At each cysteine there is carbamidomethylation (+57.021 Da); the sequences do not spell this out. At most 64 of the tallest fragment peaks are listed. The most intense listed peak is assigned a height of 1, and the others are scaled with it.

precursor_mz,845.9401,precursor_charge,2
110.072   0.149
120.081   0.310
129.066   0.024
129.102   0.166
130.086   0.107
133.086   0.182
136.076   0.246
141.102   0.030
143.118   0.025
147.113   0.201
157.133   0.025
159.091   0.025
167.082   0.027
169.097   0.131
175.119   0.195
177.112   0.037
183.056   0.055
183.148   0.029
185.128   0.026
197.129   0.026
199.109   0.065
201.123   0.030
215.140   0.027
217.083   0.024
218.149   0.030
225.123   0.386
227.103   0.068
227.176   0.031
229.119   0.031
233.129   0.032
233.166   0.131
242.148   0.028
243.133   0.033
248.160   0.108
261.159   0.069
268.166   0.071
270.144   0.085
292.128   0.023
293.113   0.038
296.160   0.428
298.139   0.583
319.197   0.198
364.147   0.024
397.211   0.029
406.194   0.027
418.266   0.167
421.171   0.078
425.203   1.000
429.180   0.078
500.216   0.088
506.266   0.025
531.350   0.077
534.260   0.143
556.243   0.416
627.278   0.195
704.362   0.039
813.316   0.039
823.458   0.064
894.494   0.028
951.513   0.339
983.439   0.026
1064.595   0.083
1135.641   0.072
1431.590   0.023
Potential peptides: {"(+27.99)-VPAEMALGAYEIVATK": "good"}
Modifications: formylation on the N-terminus
Molecular formula: C76H123N17O24S
Calculated mass: 1689.8648 Da
Precursor mass error: +0.5 ppm
Intensity explained: 74%
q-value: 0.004
Observed mass: 1689.866 Da
Marked peaks: 147.113 (y1 +K) | 248.160 (y2 +T) | 319.197 (y3 +A) | 418.266 (y4 +V) | 531.350 (y5 +I) | 823.458 (y7 +YE) | 894.494 (y8 +A) | 951.513 (y9 +G) | 1064.595 (y10 +L) | 1135.641 (y11 +A) | 225.123 (b2 +(+27.99)-VP) | 296.160 (b3 +A) | 425.203 (b4 +E) | 556.243 (b5 +M) | 627.278 (b6 +A) | 129.102 (y1-H2O) | 130.086 (y1-NH3) | 197.129 (a2) | 268.166 (a3) | 397.211 (a4) | 129.066 (internal-GA) | 141.102 (internal-PA-CO) | 157.133 (internal-AL-CO) | 169.097 (internal-PA) | 185.128 (internal-AL) | 215.140 (internal-EI-CO) | 242.148 (internal-ALG) | 243.133 (internal-EI) | 292.128 (internal-GAY) | 293.113 (internal-YE) | 298.139 (internal-PAE) | 364.147 (internal-AYE) | 421.171 (internal-GAYE) | 429.180 (internal-PAEM) | 500.216 (internal-PAEMA) | 136.076 (Imm-Y)

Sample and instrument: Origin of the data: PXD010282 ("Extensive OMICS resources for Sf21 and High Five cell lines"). The study's record names Spodoptera frugiperda and Trichoplusia ni. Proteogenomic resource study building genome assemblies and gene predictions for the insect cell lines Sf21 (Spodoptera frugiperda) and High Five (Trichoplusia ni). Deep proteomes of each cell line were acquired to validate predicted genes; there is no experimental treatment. Experimental condition: strain: Sf21; material: cells; extract: tryptic peptides, high pH reversed-phase prefractionated; method: MaxQuant Andromeda peak list, HCD FTMS. Digested with trypsin. The peak lists were processed by MaxQuant, which moves fragments of known charge to their 1+ m/z.